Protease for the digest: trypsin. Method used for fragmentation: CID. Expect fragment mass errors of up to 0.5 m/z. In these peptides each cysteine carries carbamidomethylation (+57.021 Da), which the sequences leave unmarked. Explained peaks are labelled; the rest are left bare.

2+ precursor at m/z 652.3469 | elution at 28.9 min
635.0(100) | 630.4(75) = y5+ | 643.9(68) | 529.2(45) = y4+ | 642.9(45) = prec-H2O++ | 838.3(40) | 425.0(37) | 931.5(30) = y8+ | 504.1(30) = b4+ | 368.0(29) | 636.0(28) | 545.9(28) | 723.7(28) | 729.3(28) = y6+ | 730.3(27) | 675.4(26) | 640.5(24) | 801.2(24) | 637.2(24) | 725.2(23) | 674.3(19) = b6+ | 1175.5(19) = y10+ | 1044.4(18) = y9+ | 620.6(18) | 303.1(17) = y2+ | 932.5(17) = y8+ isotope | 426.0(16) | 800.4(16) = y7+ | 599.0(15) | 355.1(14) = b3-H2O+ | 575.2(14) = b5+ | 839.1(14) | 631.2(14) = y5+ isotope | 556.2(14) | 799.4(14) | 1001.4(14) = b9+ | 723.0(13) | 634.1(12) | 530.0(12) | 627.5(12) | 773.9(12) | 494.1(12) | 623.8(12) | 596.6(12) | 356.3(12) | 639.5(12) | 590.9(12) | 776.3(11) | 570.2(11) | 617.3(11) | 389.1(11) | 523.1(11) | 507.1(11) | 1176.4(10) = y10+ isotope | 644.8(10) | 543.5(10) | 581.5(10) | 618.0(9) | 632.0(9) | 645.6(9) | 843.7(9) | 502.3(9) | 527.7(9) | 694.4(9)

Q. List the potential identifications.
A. KMIMAVTPEQR
P(correct): 99%

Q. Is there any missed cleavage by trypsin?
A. n = 1; after K1.

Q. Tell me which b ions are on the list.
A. b4, b5, b6 and b9.